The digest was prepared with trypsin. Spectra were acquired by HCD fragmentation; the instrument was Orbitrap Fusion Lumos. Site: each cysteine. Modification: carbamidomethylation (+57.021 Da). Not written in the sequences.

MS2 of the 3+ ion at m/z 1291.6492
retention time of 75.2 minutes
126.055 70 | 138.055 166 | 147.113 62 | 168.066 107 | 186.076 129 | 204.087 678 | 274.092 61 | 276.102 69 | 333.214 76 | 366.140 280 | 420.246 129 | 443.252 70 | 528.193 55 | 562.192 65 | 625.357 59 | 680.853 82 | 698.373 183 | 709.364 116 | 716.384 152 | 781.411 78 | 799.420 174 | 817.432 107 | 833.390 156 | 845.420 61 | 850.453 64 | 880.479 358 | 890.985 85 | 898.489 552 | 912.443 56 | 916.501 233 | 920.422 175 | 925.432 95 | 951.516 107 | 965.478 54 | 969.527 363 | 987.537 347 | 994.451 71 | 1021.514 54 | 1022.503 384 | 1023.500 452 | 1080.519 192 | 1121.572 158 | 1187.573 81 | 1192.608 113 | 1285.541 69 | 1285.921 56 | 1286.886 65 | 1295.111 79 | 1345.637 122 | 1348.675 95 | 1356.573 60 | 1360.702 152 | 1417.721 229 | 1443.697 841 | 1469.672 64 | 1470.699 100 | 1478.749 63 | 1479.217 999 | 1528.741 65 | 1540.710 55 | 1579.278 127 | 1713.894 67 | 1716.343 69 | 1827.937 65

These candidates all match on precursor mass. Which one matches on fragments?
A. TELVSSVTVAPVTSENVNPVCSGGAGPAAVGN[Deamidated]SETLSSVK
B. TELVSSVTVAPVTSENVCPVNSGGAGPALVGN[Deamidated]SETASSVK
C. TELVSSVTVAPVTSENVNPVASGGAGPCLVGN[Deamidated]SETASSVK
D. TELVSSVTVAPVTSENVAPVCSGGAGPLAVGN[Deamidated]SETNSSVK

Option A, TELVSSVTVAPVTSENVNPVCSGGAGPAAVGN[Deamidated]SETLSSVK. Matched b and y ions by option: 29 for A, 22 for B, 20 for C and 16 for D.

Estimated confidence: 0.98
Annotation:
  147.113 y1
  333.214 y3
  420.246 y4
  850.453 y8
  965.478 y9
  1022.503 y10
  1121.572 y11
  1192.608 y12
  1360.702 y14
  680.853 y14^2+
  1417.721 y15
  709.364 y15^2+
  845.420 y19^2+
  925.432 y20^2+
  1023.500 y22^2+
  1080.519 y23^2+
  1295.111 y27^2+
  1345.637 y28^2+
  1443.697 y30^2+
  1479.217 y31^2+
  1528.741 y32^2+
  1579.278 y33^2+
  443.252 b4
  716.384 b7
  817.432 b8
  916.501 b9
  987.537 b10
  1713.894 b17
  1827.937 b18
  1470.699 y31-NH3^2+
  698.373 b7-H2O
  799.420 b8-H2O
  898.489 b9-H2O
  969.527 b10-H2O